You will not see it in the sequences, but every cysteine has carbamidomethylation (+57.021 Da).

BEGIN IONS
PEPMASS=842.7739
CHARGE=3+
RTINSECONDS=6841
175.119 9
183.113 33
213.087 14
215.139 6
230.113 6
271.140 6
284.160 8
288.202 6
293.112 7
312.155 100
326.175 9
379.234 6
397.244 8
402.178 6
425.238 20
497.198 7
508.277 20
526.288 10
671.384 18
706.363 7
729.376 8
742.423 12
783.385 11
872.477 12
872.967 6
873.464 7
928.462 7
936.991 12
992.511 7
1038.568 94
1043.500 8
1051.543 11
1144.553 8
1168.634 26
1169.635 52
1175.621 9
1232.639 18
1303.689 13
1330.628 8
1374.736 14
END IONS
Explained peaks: 175.12 is y1+ +R, 671.38 is y6+, 742.42 is y7+ +A, 1038.57 is y10+ +PAQ, 1175.62 is y11+ +H, 1232.64 is y12+ +G, 1303.69 is y13+ +A, 1374.74 is y14+ +A, 872.48 is y18++, 936.99 is y19++ +E, 1051.54 is y21++ +TQ, 183.11 is b2+ +(+26.02)-VG, 312.16 is b3+ +E, 425.24 is b4+ +L, 526.29 is b5+ +T, 783.39 is b7+ +QE, 928.46 is b19++, 992.51 is y20-NH3++, 508.28 is b5-H2O+, 284.16 is a3+, 397.24 is a4+, 215.14 is int(LT), 230.11 is int(TQ), 271.14 is int(AQA)
Best hit: (+26.02)-VGELTQEANALAAGHPAQAPAINTR
Confidence: 0.90
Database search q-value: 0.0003
Protein match: Spectrin beta chain (Sptbn2, Q68FG2)
Measured neutral mass: 2525.300 Da

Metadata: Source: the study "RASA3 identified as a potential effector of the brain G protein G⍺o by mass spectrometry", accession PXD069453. Material from Mus musculus was analysed. Experimental condition: material: whole brain lysate immunoprecipitate; treatment: control IgG IP; extract: gel plug in-gel tryptic digest. The sample was digested using trypsin. Instrument for these spectra: Q Exactive Plus.